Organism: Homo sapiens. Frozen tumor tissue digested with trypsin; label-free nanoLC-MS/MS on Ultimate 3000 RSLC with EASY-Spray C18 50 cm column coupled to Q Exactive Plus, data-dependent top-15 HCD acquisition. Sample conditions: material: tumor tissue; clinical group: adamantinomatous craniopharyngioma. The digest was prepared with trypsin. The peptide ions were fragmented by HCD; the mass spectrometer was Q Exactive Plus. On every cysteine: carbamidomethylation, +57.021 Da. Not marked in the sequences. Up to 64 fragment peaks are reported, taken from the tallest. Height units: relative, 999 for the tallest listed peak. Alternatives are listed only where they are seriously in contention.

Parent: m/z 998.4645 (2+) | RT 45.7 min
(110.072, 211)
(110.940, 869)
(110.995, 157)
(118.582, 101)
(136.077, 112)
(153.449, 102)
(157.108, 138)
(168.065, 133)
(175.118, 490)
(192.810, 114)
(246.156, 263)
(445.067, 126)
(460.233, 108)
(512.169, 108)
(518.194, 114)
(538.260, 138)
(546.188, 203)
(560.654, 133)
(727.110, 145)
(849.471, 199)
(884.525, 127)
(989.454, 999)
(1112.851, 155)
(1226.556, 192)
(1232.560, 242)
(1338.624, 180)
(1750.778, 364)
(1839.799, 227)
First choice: RPMSGEYGPASVPEYEAR
Chance of being right: 90%
Lower-ranked matches: -
Modified residues: none
Calculated mass: 1994.9156 Da
Precursor mass error: -0.6 ppm
Intensity explained: 49%
Bond coverage: 6 of 17
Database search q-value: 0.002
Precursor neutral mass: 1994.914 Da
Explained peaks: 989.45 [precursor-H2O 2+]; 175.12 [y1]; 1750.78 [b16]; 246.16 [y2]; 1232.56 [b12]; 1839.80 [y17]; 1338.62 [y12]; 157.11 [y1-H2O]; 538.26 [y4]; 136.08 [immonium Y]